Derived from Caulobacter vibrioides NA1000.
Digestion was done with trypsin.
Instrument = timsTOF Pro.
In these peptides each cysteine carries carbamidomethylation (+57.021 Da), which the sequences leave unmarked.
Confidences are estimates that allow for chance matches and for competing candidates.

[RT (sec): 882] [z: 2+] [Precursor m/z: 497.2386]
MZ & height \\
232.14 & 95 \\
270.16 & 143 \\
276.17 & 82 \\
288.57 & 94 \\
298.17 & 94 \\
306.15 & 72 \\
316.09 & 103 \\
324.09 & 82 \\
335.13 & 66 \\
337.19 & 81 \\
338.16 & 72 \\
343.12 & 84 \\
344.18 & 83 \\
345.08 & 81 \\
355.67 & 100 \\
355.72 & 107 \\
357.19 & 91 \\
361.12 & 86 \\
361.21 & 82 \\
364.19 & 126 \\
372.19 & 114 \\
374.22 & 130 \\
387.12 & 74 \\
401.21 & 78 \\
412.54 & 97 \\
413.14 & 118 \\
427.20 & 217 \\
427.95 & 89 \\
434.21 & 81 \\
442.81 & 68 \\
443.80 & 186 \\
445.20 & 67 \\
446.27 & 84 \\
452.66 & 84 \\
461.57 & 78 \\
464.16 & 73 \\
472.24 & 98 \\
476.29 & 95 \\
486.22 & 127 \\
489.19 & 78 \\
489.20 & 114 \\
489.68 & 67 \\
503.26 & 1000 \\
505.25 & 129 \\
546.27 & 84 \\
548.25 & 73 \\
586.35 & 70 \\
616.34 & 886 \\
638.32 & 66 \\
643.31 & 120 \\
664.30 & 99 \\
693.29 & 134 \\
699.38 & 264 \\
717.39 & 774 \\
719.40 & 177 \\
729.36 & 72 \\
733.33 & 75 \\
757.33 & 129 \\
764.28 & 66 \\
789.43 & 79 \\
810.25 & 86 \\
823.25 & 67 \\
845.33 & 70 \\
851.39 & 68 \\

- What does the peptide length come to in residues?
  It contains 8 residues.

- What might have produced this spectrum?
  EM(ox)TIEQAR
Confidence: confident, 99%

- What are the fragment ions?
  357.19 (y3-NH3) | 374.22 (y3) | 486.22 (y4-NH3) | 503.26 (y4) | 616.34 (y5) | 699.38 (y6-H2O) | 717.39 (y6)

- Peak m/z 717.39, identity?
  For m/z 717.39, the assignment is y6: the last 6 residues (TIEQAR), charge 1+.

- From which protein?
  Acetylglutamate kinase (argB, B8GYF5), residues 240 to 247.

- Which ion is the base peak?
  The peak at m/z 503.26 belongs to y4, i.e. the last 4 residues (EQAR), charge 1+.